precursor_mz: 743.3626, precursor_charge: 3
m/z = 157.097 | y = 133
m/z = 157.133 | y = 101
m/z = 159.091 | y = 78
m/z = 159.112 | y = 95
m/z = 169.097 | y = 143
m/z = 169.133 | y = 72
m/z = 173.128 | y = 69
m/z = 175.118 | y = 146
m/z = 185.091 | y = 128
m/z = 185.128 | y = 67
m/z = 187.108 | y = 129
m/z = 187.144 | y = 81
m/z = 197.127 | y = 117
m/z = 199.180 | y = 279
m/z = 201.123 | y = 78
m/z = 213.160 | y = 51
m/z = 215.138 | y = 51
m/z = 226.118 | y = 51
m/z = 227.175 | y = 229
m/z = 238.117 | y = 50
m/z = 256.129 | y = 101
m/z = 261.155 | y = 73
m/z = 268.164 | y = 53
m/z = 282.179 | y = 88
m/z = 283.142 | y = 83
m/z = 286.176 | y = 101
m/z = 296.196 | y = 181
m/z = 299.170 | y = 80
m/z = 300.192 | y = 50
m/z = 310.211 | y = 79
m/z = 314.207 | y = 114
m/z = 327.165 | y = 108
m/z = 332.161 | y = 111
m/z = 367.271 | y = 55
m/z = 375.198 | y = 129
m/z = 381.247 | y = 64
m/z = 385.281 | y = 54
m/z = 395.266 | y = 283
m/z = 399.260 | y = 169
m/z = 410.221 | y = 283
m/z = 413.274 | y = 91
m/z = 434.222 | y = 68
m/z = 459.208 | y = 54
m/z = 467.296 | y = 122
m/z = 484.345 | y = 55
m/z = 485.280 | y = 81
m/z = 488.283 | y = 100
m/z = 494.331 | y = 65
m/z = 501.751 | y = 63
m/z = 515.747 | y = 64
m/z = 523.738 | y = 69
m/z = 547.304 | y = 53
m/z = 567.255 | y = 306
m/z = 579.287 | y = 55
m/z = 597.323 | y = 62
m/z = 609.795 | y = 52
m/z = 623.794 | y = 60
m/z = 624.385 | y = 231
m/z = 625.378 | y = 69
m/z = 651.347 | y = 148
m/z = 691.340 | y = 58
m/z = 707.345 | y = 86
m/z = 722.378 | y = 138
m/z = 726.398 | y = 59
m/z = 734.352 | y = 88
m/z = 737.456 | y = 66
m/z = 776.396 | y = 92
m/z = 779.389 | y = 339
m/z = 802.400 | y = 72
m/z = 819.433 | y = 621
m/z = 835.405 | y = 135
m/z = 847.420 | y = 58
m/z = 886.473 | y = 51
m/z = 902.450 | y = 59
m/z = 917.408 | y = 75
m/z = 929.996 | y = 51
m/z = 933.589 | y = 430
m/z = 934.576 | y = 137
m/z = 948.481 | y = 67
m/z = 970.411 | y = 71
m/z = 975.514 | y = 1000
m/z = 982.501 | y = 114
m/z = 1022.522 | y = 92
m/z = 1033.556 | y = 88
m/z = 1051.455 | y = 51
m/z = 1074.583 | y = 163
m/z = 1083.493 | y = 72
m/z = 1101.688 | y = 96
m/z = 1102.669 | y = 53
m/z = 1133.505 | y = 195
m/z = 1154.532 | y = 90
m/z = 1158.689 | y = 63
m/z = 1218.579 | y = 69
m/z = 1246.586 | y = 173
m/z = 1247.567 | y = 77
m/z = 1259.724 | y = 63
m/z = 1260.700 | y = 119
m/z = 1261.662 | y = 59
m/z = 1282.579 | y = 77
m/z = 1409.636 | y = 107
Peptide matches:
1. SPADQDRFICIYPAYLNNK (confidence 99%)
Modified residues: none | Chemical formula: C100H150N26O30S | Precursor mass error: -3.2 ppm | Bond coverage: 12 of 18 | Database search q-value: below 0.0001 | Species: Homo sapiens | Observed mass: 2227.066 Da | Order not shown by the fragments: S1-P2, D4-F8, N18-K19
Annotation: 819.433 -> y7, 567.255 -> b10^2+, 410.221 -> y7^2+, 1133.505 -> b10, 1246.586 -> b11, 651.347 -> y5, 722.378 -> y6, 157.097 -> a2, 375.198 -> y3, 185.091 -> b2, 982.501 -> y8, 332.161 -> internal YPA, 1409.636 -> b12, 256.129 -> b3, 488.283 -> y4, 917.408 -> b8, 261.155 -> y2, 802.400 -> y7-NH3, 515.747 -> b9^2+, 623.794 -> b11^2+, 459.208 -> b8^2+, 238.117 -> b3-H2O
Likely also present: LLSVVPVPEGYSVK, charge 2, m/z 743.93; its peaks: 227.175 -> b2, 314.207 -> b3, 413.274 -> b4, 779.389 -> y7, 975.514 -> y9, 1074.583 -> y10

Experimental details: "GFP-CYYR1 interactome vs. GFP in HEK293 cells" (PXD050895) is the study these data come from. Source species: Homo sapiens. Sample details: strain: HEK293; material: cell lysate; extract: GFP-Trap affinity pull-down. Proteins were cut into peptides with trypsin. Fragmentation by HCD; spectra measured on Q Exactive HF-X.